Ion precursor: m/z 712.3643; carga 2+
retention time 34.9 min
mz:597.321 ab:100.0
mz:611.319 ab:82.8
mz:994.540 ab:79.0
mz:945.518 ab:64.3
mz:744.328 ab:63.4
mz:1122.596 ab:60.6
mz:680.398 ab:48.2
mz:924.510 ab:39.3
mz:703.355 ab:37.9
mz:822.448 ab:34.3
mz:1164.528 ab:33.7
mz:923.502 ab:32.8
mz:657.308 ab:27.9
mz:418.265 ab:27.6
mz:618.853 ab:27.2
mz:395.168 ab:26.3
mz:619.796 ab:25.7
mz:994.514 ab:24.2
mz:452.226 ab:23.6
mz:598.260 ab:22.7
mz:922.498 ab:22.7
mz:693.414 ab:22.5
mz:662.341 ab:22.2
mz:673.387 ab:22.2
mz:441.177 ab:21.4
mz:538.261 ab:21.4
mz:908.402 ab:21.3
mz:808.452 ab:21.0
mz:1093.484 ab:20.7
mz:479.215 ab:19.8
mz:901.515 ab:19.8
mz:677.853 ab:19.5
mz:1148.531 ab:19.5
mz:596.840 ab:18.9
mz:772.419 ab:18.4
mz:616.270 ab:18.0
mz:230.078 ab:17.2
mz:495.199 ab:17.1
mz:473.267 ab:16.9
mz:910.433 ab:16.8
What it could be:
1. TTFEHQYVSAIK (confidence 0.99)
Calculated monoisotopic mass: 1422.7143 Da | Error: -0.2 ppm | Share of listed intensity explained: 39% | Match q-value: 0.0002 | Source protein: Guanine nucleotide-binding protein subunit alpha-11 (GNA11, P29992) | Residues: 122-133 | Organism: Homo sapiens | Observed mass: 1422.714 Da | Residues the ladder does not order: F3-E4, Y7-V8, I11-K12
Annotation: y4 418.27 | y6 680.40 | y7 808.45 | y8 945.52 | y8^2+ 473.27 | y10^2+ 611.32 | b4 479.22 | b5 616.27 | b6 744.33 | b9 1093.48 | b10 1164.53 | b5-H2O 598.26 | precursor-H2O^2+ 703.36 | internal EHQ 395.17

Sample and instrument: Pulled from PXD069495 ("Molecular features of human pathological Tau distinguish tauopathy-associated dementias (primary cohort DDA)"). The analysed material came from Homo sapiens. The sample: material: cerebral cortex; clinical group: Alzheimer disease; extract: sarkosyl-insoluble fraction. Digested with trypsin. The measurements were made on timsTOF Pro.